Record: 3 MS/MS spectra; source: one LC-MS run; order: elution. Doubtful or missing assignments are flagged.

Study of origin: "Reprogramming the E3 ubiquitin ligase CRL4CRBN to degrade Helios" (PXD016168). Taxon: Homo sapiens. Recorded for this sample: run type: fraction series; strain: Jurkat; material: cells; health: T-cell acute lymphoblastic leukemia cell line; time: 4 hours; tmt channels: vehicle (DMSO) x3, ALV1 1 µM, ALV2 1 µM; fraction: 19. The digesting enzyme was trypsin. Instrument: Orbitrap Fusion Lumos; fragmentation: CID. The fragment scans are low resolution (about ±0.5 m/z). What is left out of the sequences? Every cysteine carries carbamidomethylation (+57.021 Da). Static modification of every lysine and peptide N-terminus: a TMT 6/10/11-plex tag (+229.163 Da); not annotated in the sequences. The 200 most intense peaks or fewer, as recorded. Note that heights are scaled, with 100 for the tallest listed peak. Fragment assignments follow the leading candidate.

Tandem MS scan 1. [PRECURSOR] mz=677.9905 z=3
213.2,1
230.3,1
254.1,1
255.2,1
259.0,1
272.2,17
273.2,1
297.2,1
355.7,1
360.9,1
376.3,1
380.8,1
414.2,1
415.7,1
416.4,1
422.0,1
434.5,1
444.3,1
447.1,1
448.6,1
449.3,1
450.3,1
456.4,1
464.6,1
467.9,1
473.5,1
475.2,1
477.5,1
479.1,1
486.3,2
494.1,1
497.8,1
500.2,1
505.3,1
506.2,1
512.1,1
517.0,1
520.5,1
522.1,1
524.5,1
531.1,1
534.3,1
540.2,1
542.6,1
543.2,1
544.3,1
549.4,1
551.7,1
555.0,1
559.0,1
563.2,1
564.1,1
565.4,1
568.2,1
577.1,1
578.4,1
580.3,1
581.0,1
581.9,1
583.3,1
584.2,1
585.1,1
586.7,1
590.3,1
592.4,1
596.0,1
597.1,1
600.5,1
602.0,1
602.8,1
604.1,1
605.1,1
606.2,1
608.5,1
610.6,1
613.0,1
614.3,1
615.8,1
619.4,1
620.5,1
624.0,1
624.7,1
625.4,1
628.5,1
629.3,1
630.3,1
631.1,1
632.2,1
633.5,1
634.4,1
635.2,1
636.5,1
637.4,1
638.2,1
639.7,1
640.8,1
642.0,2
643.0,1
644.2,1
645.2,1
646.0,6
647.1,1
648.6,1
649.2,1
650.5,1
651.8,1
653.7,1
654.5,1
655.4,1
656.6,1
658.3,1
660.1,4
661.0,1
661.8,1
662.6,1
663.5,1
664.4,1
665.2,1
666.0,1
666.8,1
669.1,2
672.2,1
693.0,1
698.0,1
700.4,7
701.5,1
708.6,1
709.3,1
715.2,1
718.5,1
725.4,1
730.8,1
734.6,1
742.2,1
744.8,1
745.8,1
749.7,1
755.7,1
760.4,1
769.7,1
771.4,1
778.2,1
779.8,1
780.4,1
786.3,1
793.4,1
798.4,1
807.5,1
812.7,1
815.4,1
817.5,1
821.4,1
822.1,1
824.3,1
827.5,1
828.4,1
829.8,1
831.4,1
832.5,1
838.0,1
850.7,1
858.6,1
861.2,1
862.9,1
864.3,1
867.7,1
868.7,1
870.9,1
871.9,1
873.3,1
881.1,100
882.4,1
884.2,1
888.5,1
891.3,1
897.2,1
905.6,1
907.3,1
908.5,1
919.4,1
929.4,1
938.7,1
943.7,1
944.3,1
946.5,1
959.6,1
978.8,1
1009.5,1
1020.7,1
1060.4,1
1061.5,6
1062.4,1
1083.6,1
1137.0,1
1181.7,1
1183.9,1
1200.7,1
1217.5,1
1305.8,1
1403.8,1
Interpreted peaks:
y2 +PR	272.2
b9	1061.5
b15 2+	881.1
b9 iso1	1062.4
Assignment: GAGESGEEDPFPSRDPR
Confidence: 0.60

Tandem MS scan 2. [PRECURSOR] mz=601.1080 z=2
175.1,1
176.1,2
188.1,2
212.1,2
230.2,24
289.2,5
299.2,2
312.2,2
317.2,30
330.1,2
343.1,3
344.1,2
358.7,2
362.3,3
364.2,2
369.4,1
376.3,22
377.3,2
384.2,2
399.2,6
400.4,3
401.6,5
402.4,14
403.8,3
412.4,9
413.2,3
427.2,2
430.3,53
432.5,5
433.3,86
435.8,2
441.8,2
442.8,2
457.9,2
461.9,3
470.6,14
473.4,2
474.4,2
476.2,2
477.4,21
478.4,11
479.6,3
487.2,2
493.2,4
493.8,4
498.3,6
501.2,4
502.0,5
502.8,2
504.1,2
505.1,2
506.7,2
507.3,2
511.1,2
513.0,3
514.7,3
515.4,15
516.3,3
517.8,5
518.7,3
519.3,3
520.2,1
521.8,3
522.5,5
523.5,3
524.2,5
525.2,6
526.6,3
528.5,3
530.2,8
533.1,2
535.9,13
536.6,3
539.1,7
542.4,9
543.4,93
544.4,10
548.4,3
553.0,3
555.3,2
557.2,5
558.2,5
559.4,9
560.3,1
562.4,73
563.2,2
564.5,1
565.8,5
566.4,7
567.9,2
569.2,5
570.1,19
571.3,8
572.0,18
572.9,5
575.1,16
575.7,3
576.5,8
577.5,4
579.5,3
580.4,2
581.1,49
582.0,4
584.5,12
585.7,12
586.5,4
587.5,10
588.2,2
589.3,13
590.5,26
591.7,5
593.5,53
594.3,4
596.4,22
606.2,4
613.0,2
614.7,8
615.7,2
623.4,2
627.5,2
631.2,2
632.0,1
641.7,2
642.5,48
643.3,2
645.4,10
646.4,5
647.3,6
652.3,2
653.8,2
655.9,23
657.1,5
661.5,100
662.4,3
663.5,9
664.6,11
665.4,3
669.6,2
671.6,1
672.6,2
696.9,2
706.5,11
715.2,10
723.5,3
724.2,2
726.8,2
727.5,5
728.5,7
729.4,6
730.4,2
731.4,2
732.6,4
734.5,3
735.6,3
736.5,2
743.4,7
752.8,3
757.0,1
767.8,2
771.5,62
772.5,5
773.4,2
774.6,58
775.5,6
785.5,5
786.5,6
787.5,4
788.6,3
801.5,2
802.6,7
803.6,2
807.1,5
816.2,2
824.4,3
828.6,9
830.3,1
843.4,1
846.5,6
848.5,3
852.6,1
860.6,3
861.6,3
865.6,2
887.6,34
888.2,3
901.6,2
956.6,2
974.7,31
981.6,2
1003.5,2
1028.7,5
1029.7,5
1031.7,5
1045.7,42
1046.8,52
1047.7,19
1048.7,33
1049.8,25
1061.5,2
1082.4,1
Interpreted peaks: nothing assigned
Assignment: not identified

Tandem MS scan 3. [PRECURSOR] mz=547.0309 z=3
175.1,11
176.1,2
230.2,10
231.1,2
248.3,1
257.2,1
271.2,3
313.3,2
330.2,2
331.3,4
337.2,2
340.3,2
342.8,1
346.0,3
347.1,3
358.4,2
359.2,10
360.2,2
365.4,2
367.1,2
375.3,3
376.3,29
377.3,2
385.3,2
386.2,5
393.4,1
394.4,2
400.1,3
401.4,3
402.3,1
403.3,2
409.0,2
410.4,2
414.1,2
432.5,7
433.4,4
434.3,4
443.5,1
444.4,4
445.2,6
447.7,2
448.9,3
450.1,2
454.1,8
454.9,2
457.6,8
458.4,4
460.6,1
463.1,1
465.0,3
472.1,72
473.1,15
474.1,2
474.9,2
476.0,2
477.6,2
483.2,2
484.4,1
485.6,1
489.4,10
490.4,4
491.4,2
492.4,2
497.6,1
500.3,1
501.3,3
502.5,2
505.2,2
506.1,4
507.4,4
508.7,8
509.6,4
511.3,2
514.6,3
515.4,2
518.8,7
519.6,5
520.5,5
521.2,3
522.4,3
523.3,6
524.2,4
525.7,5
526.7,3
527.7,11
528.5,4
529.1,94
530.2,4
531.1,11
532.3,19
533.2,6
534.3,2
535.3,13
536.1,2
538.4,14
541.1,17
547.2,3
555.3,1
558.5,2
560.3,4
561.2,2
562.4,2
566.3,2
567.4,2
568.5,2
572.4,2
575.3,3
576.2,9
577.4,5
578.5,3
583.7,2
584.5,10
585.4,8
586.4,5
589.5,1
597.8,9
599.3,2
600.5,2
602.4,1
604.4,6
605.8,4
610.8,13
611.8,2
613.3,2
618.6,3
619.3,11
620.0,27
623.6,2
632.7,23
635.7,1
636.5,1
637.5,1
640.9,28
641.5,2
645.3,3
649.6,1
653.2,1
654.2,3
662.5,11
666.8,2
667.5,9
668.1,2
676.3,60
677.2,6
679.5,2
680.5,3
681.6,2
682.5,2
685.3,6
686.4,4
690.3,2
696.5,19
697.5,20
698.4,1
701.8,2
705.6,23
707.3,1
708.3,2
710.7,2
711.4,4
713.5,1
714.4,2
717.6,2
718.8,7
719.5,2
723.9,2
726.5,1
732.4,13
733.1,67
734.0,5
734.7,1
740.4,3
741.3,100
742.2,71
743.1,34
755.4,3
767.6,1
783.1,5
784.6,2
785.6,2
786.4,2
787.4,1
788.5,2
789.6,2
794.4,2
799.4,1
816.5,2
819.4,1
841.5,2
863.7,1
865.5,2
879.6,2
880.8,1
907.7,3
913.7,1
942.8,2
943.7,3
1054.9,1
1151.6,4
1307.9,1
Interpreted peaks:
y1 +K	376.3
y2 +L	489.4
y3 +A	560.3
y4 +H	697.5
y5 2+ +K	527.7
b1 +R	386.2
b4 2+ +AQK	472.1
b6 2+ +HA	576.2
b7 2+ +L	632.7
y1-NH3	359.2
precursor-H2O 3+	541.1
y1-NH3 iso1	360.2
y1 iso1	377.3
y2 iso1	490.4
y3 iso1	561.2
y4 iso1	698.4
Assignment: RAQKHALK
Confidence: 0.85
Elemental formula: C65[13C]12H134N19[15N]3O16; Precursor mass error: +2.9 ppm; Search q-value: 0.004; Order taken from the database: A2-Q3